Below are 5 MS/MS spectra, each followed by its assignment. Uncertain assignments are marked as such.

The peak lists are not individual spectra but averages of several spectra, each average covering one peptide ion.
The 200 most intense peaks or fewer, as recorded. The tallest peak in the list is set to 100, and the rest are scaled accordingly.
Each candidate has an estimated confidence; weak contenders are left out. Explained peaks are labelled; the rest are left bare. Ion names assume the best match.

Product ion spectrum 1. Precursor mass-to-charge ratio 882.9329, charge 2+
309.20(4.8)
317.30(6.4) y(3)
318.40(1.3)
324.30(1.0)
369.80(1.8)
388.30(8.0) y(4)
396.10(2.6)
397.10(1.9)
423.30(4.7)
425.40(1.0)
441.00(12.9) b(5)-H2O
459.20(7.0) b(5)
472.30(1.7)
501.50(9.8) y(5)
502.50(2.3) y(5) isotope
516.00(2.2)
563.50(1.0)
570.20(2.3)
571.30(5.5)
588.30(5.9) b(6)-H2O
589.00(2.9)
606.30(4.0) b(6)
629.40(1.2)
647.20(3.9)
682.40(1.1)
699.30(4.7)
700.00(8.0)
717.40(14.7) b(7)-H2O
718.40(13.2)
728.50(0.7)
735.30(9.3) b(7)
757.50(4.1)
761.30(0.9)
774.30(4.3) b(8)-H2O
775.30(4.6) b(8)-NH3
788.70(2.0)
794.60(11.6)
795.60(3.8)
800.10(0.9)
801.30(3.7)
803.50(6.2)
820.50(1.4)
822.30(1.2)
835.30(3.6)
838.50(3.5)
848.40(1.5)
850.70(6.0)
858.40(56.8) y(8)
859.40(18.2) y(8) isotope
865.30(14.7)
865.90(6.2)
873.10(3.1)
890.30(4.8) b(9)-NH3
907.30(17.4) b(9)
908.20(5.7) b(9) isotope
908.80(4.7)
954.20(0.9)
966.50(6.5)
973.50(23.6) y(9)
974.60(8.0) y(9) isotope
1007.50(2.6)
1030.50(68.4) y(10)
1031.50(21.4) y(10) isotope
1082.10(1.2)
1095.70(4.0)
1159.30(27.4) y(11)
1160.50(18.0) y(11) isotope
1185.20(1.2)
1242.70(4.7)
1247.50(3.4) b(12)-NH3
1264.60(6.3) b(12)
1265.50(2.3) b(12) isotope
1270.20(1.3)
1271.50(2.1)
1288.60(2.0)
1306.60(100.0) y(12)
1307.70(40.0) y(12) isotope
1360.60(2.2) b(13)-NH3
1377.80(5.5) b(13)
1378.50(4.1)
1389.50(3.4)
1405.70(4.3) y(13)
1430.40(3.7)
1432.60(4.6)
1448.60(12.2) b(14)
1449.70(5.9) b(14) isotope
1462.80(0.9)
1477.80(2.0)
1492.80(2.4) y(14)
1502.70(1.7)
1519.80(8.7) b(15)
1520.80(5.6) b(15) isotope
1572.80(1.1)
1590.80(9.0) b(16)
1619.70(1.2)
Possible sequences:
#1 ASNSVFEGDPM[Oxidation]ILAAAR, 99%

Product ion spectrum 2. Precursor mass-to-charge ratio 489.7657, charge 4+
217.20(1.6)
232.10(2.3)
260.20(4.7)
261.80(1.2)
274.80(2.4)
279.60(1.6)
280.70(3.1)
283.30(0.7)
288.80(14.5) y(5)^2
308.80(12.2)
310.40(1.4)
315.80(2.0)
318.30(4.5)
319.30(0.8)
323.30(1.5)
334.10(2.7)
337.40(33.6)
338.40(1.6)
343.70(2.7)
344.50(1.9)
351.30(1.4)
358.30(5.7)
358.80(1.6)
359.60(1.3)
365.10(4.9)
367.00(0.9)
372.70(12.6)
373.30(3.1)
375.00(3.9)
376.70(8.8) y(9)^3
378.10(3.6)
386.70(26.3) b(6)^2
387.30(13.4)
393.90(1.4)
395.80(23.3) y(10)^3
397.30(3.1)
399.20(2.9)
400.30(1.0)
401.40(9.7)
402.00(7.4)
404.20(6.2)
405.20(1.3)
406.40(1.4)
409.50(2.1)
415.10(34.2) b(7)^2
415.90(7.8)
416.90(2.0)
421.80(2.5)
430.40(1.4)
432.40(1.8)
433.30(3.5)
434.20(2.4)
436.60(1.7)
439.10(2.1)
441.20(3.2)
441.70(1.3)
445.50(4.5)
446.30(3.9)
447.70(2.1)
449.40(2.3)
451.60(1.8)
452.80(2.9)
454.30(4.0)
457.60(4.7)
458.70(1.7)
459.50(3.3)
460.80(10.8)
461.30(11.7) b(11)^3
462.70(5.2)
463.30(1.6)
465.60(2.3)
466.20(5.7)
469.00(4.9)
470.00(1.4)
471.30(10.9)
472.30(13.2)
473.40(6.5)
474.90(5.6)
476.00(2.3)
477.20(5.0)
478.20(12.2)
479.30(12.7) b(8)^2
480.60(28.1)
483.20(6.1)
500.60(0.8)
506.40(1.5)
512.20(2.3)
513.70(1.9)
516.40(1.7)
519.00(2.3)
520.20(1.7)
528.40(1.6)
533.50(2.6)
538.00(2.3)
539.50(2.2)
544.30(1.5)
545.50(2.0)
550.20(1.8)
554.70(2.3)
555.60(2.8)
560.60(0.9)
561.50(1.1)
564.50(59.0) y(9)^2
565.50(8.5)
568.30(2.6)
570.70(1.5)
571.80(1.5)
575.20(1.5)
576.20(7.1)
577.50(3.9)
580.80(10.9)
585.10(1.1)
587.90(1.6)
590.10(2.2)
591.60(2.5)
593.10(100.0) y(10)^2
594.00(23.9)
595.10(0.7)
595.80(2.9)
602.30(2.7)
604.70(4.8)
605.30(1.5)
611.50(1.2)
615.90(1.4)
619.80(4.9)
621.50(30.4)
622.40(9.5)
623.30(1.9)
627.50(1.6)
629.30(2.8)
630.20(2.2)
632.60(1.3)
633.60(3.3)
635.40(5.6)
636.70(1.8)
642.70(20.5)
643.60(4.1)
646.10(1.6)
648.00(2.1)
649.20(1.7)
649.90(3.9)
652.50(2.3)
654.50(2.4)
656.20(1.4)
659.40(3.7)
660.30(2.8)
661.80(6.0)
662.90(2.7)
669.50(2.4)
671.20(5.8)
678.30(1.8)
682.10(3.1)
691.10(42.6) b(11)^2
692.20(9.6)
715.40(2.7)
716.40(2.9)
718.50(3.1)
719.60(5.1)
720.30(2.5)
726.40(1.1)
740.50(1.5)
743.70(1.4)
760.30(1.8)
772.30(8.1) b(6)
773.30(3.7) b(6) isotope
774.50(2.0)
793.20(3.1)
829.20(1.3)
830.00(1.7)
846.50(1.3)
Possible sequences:
#1 IETHKYGKLFYMALNK, 75%

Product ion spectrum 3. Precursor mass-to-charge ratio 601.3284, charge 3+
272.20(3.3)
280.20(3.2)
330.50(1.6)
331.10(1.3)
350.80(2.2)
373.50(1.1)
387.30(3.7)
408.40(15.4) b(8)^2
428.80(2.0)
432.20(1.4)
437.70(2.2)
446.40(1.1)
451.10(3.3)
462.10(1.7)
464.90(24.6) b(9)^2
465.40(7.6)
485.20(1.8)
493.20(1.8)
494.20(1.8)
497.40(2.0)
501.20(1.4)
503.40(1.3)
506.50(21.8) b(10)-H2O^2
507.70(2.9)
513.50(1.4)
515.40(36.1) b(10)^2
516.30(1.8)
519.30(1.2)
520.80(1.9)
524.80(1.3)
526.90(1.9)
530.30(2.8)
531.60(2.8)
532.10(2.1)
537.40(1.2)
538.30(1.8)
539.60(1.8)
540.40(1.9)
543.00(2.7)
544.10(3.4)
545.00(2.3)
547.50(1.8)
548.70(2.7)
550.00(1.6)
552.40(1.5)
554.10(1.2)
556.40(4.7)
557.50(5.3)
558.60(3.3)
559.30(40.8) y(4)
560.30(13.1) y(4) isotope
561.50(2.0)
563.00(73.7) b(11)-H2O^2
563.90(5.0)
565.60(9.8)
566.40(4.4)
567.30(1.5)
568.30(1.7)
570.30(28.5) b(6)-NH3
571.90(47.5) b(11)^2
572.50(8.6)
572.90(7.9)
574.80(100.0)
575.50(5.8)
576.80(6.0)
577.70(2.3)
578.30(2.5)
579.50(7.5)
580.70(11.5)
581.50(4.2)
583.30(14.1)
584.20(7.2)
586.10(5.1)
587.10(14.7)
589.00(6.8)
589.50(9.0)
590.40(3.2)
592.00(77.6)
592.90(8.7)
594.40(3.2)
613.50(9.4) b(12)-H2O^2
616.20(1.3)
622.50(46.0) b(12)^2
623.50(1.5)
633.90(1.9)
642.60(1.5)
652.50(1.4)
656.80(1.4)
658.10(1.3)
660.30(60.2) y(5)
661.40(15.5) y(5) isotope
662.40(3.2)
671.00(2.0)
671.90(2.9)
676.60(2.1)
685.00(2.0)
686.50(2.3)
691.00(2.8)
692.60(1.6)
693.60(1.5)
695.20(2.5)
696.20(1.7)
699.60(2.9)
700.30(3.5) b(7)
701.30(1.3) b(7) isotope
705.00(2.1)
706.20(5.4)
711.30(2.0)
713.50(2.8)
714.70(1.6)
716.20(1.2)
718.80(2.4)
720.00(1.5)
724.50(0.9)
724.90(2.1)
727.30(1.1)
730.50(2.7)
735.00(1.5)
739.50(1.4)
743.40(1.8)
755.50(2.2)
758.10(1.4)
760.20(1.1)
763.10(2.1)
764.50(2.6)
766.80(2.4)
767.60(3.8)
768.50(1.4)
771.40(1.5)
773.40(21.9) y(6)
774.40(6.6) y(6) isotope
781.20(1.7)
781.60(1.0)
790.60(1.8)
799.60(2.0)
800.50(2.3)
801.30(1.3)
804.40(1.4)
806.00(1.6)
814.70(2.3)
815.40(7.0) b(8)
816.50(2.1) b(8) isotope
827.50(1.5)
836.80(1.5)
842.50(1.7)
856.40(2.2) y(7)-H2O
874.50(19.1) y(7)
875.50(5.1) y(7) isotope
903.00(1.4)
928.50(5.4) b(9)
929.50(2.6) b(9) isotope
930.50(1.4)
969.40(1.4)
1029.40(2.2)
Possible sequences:
#1 HIHGAALDITITPWTR, 99%

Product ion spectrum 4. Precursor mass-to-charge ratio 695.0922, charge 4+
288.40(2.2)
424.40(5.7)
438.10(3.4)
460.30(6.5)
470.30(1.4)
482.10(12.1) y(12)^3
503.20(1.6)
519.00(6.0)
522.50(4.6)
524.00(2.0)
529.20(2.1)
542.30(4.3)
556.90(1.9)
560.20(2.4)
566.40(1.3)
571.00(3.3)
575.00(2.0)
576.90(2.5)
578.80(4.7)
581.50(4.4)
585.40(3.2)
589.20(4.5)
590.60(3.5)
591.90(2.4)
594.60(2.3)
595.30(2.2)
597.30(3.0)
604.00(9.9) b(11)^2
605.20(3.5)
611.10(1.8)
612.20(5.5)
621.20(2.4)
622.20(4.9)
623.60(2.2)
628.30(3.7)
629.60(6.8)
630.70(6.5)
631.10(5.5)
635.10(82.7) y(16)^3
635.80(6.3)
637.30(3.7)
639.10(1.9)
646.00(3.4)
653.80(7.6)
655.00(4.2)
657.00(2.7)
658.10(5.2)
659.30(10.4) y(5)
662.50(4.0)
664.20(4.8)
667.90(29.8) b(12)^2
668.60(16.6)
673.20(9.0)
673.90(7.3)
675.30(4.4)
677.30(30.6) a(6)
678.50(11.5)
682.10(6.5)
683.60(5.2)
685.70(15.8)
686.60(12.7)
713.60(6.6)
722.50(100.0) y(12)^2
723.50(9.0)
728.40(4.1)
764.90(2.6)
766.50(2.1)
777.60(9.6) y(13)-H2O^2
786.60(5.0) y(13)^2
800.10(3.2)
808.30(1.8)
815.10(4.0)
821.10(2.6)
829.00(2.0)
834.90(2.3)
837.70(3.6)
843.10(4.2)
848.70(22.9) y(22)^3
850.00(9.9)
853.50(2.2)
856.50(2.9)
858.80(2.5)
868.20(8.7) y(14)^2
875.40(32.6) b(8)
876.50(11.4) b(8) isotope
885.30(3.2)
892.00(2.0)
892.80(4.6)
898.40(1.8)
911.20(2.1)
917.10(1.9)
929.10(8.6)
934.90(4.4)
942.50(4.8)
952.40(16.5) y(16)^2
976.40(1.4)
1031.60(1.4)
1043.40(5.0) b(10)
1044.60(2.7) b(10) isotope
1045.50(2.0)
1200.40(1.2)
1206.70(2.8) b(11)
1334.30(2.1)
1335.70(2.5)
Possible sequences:
#1 AYFDAHGIPAYQPSPIDQFYAHLR, 90%

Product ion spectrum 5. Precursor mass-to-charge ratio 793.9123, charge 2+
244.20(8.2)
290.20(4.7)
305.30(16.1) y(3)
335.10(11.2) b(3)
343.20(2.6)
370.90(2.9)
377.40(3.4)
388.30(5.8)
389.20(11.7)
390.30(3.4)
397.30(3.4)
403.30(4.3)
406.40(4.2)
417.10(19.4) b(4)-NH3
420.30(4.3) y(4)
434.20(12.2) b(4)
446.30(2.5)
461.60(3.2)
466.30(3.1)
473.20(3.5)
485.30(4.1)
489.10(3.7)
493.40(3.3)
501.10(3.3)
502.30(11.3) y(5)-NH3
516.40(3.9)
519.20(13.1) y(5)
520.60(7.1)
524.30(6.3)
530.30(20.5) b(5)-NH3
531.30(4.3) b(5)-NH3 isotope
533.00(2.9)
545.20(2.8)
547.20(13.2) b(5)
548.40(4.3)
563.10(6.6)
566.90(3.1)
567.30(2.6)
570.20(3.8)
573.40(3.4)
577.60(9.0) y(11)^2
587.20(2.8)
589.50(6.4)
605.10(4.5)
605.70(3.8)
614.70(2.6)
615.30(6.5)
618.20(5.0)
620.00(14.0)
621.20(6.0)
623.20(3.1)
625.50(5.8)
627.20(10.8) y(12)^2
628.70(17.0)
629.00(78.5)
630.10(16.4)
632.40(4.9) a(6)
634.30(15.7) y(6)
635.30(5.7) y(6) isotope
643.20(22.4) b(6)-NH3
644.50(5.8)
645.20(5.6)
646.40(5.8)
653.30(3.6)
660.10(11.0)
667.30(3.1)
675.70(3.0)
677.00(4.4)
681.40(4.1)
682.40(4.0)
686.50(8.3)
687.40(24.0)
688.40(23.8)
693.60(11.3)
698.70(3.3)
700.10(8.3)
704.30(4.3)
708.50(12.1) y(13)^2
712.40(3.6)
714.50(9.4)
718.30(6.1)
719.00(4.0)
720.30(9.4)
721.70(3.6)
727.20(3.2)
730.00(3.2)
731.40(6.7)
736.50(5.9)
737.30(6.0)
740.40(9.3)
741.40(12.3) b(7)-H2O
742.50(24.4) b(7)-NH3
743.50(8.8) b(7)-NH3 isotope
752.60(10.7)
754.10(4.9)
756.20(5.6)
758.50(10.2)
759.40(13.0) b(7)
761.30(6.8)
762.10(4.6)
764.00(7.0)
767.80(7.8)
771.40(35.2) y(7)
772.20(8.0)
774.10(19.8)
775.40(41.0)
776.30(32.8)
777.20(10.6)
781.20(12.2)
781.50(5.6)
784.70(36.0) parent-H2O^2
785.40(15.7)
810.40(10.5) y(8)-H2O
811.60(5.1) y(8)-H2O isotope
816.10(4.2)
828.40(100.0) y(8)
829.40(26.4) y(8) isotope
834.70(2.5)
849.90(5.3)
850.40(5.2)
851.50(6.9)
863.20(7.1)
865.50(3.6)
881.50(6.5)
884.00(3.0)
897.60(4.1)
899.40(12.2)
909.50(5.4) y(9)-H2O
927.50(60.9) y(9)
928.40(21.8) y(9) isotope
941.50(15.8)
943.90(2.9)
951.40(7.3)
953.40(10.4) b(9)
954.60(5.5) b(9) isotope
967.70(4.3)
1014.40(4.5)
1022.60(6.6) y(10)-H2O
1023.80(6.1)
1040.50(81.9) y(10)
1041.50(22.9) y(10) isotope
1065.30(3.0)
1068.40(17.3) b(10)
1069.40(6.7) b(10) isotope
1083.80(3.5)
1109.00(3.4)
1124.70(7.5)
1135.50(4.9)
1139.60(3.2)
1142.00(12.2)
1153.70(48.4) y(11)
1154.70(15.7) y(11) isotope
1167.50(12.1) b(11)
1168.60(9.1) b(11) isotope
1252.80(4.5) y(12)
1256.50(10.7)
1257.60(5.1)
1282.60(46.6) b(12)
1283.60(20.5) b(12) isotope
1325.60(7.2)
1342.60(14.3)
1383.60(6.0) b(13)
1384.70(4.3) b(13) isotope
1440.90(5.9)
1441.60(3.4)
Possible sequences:
#1 GNYVIIVGHDVDTGK, 99%

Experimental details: The sample was sourced from Schizosaccharomyces pombe. The fragments were produced by CID. Expect fragment mass errors of up to 0.5 m/z.